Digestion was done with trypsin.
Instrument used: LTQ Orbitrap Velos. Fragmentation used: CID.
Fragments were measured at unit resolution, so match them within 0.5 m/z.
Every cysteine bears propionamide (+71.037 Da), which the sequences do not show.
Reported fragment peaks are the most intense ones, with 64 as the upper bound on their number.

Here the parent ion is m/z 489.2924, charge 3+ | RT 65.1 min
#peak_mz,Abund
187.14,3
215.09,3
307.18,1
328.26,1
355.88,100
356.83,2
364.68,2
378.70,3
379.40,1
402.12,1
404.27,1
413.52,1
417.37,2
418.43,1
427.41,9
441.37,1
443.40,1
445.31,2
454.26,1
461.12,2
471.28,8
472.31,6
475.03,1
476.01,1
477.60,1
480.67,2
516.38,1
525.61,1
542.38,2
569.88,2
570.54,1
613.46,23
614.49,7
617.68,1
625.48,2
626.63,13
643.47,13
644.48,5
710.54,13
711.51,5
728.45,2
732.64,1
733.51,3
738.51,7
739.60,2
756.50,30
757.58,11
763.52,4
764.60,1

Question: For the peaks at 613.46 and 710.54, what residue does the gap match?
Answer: gap=97.08; residue=proline (P); residue mass=97.05

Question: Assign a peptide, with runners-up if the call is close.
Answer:
* TLIISDIPPVLER 0.99

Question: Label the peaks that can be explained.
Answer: a2 187.14, b2 215.09, y6++ 355.88, b8++ 427.41, y5 613.46, y5 isotope 614.49, b6-H2O 625.48, y11++ 626.63, b6 643.47, b6 isotope 644.48, y6 710.54, y6 isotope 711.51, b7-H2O 738.51, b7-H2O isotope 739.60, b7 756.50, b7 isotope 757.58

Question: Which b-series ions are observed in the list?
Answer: b2, b6, b7 and b8.

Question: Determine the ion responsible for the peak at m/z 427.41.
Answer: m/z 427.41 represents b8++, namely the first 8 residues (TLIISDIP), charge 2+.

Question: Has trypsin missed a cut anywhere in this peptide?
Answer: Zero.

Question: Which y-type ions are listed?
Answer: y5, y6 and y11.